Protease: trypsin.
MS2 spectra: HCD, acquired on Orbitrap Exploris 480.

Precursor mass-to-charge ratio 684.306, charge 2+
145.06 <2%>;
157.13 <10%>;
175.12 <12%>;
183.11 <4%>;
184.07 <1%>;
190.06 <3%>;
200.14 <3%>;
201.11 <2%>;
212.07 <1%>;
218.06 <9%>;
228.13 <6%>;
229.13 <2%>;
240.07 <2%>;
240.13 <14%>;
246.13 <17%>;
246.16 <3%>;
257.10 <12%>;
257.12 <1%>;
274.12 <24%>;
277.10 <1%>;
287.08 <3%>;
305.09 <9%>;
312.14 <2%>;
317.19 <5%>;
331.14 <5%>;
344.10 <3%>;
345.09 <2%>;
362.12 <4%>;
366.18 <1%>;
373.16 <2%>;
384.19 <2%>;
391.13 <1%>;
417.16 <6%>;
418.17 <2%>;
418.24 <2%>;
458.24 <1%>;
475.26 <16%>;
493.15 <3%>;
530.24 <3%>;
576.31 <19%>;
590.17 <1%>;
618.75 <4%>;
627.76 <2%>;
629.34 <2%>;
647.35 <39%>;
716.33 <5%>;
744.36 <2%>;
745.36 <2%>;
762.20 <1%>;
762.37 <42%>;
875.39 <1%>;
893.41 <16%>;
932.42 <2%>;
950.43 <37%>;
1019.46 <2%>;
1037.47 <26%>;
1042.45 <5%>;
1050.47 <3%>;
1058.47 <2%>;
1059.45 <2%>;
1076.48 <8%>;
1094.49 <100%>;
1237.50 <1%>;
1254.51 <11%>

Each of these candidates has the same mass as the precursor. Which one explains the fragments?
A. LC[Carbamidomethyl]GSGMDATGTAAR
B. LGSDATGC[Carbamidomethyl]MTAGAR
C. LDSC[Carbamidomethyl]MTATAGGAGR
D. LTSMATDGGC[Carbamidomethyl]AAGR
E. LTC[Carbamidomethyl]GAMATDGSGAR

A; LC[Carbamidomethyl]GSGMDATGTAAR.

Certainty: high
Fragment annotation: 145.06: GS internal | 175.12: y1 | 190.06: C[Carbamidomethyl]G-CO internal | 218.06: C[Carbamidomethyl]G internal | 229.13: y2-NH3 | 246.13: a2 | 246.16: y2 | 274.12: b2 | 287.08: C[Carbamidomethyl]GS-H2O internal | 305.09: C[Carbamidomethyl]GS internal | 317.19: y3 | 331.14: b3 | 362.12: C[Carbamidomethyl]GSG internal | 391.13: SGMD internal | 418.17: b4 | 418.24: y4 | 458.24: y5-NH3 | 475.26: y5 | 576.31: y6 | 618.75: y13-H2O(2+) | 627.76: y13(2+) | 629.34: y7-H2O | 647.35: y7 | 744.36: y8-H2O | 762.37: y8 | 875.39: y9-H2O | 893.41: y9 | 932.42: y10-H2O | 950.43: y10 | 1019.46: y11-H2O | 1037.47: y11 | 1076.48: y12-H2O | 1094.49: y12 | 1254.51: y13